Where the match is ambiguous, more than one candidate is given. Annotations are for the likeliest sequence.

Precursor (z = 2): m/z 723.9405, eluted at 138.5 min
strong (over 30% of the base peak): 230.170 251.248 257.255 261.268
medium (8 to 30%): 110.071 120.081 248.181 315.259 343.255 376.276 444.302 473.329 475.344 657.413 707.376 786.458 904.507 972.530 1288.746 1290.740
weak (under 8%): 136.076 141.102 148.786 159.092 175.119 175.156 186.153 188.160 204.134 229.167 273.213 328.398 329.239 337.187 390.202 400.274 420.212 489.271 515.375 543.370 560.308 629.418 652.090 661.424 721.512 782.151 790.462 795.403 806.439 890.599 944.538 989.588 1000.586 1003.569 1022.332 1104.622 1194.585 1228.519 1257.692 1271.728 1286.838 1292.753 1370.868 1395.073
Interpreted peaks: 159.092 immonium W | 230.170 intact tag | 315.259 a1 | 343.255 b1 | 376.276 y1 | 444.302 b2 | 475.344 y2 | 515.375 a3 | 543.370 b3 | 629.418 a4 | 657.413 b4 | 661.424 y3 | 786.458 b5 | 790.462 y4 | 904.507 y5 | 944.538 a6 | 972.530 b6 | 1003.569 y6 | 1104.622 y7
Match: (tmt)-LTVNEWVK(tmt)
Match confidence: 99%
Next best: none close
Modifications: a TMT 6/10/11-plex tag on the N-terminus and a TMT 6/10/11-plex tag on K8
Monoisotopic mass: 1445.8648 Da
Precursor error: +1.1 ppm
Backbone bonds with an ion: 7 of 7
Neutral mass: 1445.866 Da
Order taken from the database: none

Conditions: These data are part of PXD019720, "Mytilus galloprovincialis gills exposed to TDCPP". This sample is of Mytilus galloprovincialis origin. The proteins were cleaved with trypsin. MS instrument: LTQ Orbitrap Elite.